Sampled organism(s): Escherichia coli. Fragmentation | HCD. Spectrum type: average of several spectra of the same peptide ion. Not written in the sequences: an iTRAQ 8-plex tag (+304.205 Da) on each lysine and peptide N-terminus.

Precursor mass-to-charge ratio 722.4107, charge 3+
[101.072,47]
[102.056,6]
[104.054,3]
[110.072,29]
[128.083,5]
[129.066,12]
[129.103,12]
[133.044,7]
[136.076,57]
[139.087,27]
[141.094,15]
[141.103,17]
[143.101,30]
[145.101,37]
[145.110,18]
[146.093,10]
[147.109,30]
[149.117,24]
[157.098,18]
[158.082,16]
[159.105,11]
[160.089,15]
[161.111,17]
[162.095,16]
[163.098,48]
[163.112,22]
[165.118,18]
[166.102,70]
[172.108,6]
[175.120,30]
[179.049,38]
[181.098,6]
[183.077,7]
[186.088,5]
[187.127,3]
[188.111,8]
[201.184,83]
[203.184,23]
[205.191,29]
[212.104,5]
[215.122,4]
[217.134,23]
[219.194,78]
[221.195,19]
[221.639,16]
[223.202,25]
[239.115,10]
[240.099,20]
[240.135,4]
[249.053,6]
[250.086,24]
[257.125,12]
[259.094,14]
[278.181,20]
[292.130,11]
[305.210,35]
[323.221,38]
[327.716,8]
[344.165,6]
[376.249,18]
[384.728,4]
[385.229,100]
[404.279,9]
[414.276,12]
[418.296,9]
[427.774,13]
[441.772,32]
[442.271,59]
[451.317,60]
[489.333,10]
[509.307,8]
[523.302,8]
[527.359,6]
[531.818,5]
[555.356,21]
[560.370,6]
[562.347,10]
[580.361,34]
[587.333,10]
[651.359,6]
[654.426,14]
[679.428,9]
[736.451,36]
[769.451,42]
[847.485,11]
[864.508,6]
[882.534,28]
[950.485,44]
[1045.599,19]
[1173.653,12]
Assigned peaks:
451.317  y1+ +K
580.361  y2+ +E
679.428  y3+ +V
736.451  y4+ +G
864.508  y5+ +Q
442.271  b1+ +H
221.639  b1++
555.356  b2+ +L
278.181  b2++
654.426  b3+ +V
327.716  b3++
769.451  b4+ +D
385.229  b4++
882.534  b5+ +L
441.772  b5++
1045.599  b6+ +Y
523.302  b6++
1173.653  b7+ +Q
587.333  b7++
651.359  b8++ +Q
562.347  y2-H2O+
847.485  y5-NH3+
414.276  a1+
527.359  a2+
101.072  imm. Q
102.056  imm. E
110.072  imm. H
136.076  imm. Y
305.210  tag ion
Candidates: {"HLVDLYQQQGVEK": "confident"}
Protein's organism: Escherichia coli; Order not shown by the fragments: none